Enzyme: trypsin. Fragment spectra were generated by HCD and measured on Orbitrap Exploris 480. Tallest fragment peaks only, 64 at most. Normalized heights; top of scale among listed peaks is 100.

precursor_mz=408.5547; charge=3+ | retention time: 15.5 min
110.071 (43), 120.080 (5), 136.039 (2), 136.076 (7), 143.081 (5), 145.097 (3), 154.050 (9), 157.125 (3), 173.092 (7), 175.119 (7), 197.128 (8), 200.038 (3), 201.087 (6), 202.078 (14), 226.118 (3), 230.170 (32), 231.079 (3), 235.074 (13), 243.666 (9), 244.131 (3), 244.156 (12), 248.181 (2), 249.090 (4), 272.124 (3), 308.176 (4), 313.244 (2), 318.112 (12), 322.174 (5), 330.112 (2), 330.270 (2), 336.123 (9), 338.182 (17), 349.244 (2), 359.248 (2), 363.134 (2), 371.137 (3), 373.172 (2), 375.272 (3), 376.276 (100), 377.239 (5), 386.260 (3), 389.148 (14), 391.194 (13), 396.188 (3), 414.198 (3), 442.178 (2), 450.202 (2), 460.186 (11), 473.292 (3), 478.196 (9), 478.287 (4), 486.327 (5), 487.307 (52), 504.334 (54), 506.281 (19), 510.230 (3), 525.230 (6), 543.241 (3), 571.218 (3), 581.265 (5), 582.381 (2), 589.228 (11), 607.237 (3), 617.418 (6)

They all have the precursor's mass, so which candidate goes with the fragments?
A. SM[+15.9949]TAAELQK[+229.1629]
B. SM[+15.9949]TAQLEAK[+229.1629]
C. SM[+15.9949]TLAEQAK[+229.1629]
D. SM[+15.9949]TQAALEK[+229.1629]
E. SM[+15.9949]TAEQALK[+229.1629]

Select A (SM[+15.9949]TAAELQK[+229.1629]).

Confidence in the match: 99%
Peak labels: y1 = 376.276, y2 = 504.334, y3 = 617.418, b2 = 235.074, b3 = 336.123, b5 = 478.196, b6 = 607.237, y1-NH3 = 359.248, y2-H2O = 486.327, y2-NH3 = 487.307, y2-NH3++ = 244.156, b3-CH4SO = 272.124, b3-H2O = 318.112, b4-H2O = 389.148, b5-CH4SO = 414.198, b5-H2O = 460.186, b6-CH4SO = 543.241, b6-H2O = 589.228, a5 = 450.202, internal AA = 143.081, internal TA-CO = 145.097, internal TA = 173.092, internal AE = 201.087, internal TAA-H2O = 226.118, internal M[+15.9949]T-H2O = 231.079, internal TAA = 244.131, internal M[+15.9949]T = 249.090, internal TAAE = 373.172, intact tag = 230.170